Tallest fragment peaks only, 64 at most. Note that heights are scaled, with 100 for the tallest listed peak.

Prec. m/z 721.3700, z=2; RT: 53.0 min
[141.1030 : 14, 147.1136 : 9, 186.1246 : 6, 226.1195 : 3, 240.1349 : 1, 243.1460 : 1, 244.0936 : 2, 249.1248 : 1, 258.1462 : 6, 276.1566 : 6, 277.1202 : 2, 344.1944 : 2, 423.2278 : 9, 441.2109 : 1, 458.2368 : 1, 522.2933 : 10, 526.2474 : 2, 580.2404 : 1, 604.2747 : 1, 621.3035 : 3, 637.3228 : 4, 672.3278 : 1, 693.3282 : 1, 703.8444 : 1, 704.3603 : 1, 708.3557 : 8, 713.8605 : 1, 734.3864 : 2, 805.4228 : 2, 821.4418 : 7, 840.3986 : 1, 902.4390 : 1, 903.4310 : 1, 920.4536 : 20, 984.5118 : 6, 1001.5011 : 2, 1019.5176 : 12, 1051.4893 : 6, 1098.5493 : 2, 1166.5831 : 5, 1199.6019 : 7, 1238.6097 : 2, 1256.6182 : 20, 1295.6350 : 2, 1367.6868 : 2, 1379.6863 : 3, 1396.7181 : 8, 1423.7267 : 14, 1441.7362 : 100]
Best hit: (+57.02)-KGTNYLADVFEK, 75%; alternatively K(+57.02)GTNYLADVFEK, 15%
Protein match: Protein S100-A7 (S100A7, P31151)
Fragment matches (first sequence):
* 147.1136 = y1 +K
* 276.1566 = y2 +E
* 423.2278 = y3 +F
* 522.2933 = y4 +V
* 637.3228 = y5 +D
* 708.3557 = y6 +A
* 821.4418 = y7 +L
* 984.5118 = y8 +Y
* 1098.5493 = y9 +N
* 1199.6019 = y10 +T
* 1256.6182 = y11 +G
* 186.1246 = b1 +(+57.02)-K
* 243.1460 = b2 +G
* 344.1944 = b3 +T
* 458.2368 = b4 +N
* 621.3035 = b5 +Y
* 734.3864 = b6 +L
* 805.4228 = b7 +A
* 920.4536 = b8 +D
* 1019.5176 = b9 +V
* 1166.5831 = b10 +F
* 1295.6350 = b11 +E
* 258.1462 = y2-H2O
* 1238.6097 = y11-H2O
* 226.1195 = b2-NH3
* 441.2109 = b4-NH3
* 604.2747 = b5-NH3
* 902.4390 = b8-H2O
* 903.4310 = b8-NH3
* 1001.5011 = b9-H2O
* 1441.7362 = parent
* 249.1248 = int. FE-CO
* 277.1202 = int. FE

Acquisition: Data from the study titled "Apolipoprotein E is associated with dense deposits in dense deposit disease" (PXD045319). Organism of origin: Homo sapiens. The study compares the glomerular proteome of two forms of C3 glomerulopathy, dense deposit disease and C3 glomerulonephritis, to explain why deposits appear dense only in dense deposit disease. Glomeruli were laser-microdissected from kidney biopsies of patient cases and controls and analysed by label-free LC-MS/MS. Experimental condition: material: laser-microdissected glomeruli (FFPE kidney biopsy); clinical group: C3 glomerulonephritis. Proteins were subjected to digestion with trypsin.